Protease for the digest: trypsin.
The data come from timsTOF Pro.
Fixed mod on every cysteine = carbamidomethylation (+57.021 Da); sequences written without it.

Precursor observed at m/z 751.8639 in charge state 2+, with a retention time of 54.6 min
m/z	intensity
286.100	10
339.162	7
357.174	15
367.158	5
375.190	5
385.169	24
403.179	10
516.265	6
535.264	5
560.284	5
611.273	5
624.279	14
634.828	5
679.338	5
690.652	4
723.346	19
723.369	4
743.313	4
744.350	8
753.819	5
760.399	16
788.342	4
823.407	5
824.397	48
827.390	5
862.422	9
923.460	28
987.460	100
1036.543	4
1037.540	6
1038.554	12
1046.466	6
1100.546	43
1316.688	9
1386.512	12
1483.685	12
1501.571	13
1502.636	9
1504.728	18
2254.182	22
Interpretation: ESSVIYTVCLGM[Oxidation]K (confidence 90%)
Chemical formula: C64H107N15O22S2; Theoretical neutral mass: 1501.7157 Da; Share of listed intensity explained: 62%; Bonds covered: 5 of 12; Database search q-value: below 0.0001; Observed mass: 1501.713 Da; Stretches of unproven order: E1-V4, C9-K13
Fragment annotation: 286.100 = b3-H2O, 385.169 = b4-H2O, 403.179 = b4, 516.265 = b5, 560.284 = y5-CH4SO, 624.279 = y5, 634.828 = y11-H2O++, 679.338 = b6, 723.346 = y6, 760.399 = y7-CH4SO, 824.397 = y7, 923.460 = y8-CH4SO, 987.460 = y8, 1036.543 = y9-CH4SO, 1100.546 = y9